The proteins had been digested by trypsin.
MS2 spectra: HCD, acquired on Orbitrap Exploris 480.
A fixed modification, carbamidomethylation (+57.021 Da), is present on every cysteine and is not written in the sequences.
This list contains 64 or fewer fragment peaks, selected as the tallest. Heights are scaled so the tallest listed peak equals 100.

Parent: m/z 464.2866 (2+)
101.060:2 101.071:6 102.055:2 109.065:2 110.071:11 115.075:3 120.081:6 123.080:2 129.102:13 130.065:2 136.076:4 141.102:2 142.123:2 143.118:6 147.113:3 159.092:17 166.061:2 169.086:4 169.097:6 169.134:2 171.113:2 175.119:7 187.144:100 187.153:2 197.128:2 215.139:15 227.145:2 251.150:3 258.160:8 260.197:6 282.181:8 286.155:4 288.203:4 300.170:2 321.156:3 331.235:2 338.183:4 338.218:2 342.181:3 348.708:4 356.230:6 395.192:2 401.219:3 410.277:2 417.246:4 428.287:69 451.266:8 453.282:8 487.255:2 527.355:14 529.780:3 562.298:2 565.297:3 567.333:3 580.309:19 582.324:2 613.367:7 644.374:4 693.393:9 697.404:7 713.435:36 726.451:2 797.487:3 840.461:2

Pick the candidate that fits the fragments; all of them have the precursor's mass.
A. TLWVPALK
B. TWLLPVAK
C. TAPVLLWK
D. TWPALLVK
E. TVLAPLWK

Selected: A, TLWVPALK.

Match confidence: secure
Identified fragments: 147.113 is y1 +K, 260.197 is y2 +L, 331.235 is y3 +A, 428.287 is y4 +P, 527.355 is y5 +V, 713.435 is y6 +W, 215.139 is b2 +TL, 401.219 is b3 +W, 129.102 is y1-18, 410.277 is y4-18, 348.708 is y6-17^2+, 197.128 is b2-18, 187.144 is a2, 141.102 is internal PA-28, 169.097 is internal PA, 258.160 is internal WV-28, 282.181 is internal PAL, 286.155 is internal WV, 300.170 is internal LW, 159.092 is W immonium
Further peaks fit a co-eluting peptide: NKLPPFIEIYR, 3+, precursor 463.93. Ions: 175.119 is y1, 338.183 is y2, 356.230 is b3, 451.266 is y3, 453.282 is b4, 580.309 is y4, 693.393 is y5, 697.404 is b6, 840.461 is y6